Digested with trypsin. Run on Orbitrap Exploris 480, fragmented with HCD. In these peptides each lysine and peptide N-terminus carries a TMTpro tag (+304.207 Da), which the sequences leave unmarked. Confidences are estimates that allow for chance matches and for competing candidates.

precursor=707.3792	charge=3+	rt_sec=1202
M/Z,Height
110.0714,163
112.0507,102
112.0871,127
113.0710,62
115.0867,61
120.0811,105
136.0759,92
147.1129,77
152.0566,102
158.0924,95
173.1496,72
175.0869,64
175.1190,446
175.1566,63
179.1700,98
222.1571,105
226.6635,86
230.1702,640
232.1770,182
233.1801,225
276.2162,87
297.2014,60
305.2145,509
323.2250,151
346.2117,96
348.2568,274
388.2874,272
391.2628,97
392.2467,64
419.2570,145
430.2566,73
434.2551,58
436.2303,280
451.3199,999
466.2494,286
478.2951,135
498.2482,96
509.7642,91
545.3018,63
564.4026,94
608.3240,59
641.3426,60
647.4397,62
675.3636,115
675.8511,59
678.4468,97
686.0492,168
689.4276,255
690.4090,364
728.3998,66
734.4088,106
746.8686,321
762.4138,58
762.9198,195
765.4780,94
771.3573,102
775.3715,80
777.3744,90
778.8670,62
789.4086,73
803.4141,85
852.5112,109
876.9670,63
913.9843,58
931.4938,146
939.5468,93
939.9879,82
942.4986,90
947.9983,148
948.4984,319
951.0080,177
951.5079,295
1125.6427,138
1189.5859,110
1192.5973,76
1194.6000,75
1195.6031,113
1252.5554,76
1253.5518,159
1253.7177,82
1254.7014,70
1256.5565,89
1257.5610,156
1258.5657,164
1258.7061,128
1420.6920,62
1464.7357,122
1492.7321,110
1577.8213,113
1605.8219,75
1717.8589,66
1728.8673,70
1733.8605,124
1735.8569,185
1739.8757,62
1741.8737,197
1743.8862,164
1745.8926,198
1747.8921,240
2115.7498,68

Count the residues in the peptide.
14 residues.

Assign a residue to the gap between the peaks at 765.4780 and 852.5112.
The two peaks differ by 87.0332; this matches serine (S), residue mass 87.0320.

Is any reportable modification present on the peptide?
Yes, this peptide has oxidation on M3.

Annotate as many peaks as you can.
451.32 [y1 +K], 564.40 [y2 +I], 678.45 [y3 +N], 765.48 [y4 +S], 852.51 [y5 +S], 939.55 [y6 +S], 1125.64 [y8 +SV], 734.41 [y11++ +RAD], 419.26 [b1 +N], 498.25 [b6++], 778.87 [b12++], 931.49 [b6-CH4SO], 1492.73 [b12-CH4SO], 1605.82 [b13-CH4SO], 391.26 [a1], 478.30 [a2], 686.05 [p-CH4SO+++], 112.09 [immonium R-NH3], 305.21 [cleaved tag]

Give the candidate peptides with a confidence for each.
NSM[Oxidation]RADSVSSSNIK (0.99)